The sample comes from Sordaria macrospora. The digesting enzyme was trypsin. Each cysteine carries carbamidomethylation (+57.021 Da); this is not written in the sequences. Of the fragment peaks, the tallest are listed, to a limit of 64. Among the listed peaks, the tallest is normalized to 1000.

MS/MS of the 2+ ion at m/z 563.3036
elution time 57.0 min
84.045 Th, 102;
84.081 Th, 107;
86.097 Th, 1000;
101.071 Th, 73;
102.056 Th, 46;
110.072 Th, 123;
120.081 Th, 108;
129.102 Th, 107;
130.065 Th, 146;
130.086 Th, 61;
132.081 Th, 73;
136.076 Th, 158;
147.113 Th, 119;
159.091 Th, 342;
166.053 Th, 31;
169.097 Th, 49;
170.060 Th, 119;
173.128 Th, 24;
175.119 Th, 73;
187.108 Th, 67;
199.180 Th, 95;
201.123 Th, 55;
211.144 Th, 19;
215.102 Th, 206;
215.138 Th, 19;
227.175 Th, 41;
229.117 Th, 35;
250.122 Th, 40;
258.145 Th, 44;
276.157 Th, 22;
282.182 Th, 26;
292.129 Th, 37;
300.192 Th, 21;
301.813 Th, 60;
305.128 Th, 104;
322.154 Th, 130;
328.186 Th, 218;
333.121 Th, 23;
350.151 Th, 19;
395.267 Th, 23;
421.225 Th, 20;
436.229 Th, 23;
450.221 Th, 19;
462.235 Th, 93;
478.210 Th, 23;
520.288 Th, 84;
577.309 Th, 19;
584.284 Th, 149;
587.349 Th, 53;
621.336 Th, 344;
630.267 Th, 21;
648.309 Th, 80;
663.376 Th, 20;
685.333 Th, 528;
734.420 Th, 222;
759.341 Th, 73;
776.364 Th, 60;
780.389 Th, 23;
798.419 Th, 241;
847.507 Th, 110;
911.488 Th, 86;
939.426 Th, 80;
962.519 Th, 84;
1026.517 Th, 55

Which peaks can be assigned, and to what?
86.097 immonium L/I; 685.333 y5; 621.336 y5-CH4SO; 798.419 y6; 734.420 y6-CH4SO; 328.186 b3; 215.102 b2; 136.076 immonium Y; 584.284 y4; 847.507 y7-CH4SO; 199.180 internal LL-CO; 911.488 y7; 520.288 y4-CH4SO; 175.119 y1; 187.108 a2; 201.123 internal DL-CO; 1026.517 y8; 227.175 internal LL; 229.117 internal DL; 300.192 a3; 421.225 y3; 215.138 internal LT

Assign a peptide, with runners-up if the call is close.
VDLLTYM[Oxidation]VR
Probability correct: 95%

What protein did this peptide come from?
Cystathionine beta-synthase (SMACR_09602, A0A8S8ZJL7), residues 516 to 524.